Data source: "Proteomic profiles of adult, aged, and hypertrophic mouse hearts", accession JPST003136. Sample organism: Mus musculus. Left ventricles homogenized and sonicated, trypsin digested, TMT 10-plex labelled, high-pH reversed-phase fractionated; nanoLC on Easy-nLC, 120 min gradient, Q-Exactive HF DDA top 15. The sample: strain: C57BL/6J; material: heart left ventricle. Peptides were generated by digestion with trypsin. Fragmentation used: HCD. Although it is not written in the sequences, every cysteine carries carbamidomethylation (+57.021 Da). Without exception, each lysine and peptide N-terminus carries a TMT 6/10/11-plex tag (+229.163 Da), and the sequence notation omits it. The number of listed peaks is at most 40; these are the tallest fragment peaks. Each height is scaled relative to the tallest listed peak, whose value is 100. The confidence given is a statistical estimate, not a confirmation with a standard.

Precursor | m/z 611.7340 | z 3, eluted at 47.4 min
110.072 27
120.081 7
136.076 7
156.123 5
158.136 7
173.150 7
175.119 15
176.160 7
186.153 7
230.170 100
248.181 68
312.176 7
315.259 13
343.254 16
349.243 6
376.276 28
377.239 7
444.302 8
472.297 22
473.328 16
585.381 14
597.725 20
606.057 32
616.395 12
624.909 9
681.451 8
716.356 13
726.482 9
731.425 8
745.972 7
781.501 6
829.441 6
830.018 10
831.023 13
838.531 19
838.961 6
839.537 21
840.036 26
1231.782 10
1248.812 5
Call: IEIPVIGRPRPK
Posterior probability: 0.99
Modifications: only the fixed ones
Formula: C79[13C]8H151N21[15N]2O19
Calculated monoisotopic mass: 1832.1766 Da
Error: +2.0 ppm
Bonds covered: 7 of 11
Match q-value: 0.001
From protein: Titin (Ttn, A2ASS6)
Order not shown by the fragments: P4-V5, I6-R8, P9-R10
Identified fragments: 230.170 is whole tag, 315.259 is a1, 343.254 is b1, 376.276 is y1, 444.302 is a2, 472.297 is b2, 473.328 is y2, 585.381 is b3, 606.057 is prec-NH3^3+, 616.395 is y9-NH3^2+, 624.909 is y9^2+, 681.451 is y10^2+, 726.482 is y4, 745.972 is y11^2+, 781.501 is b5, 1231.782 is y9-NH3, 1248.812 is y9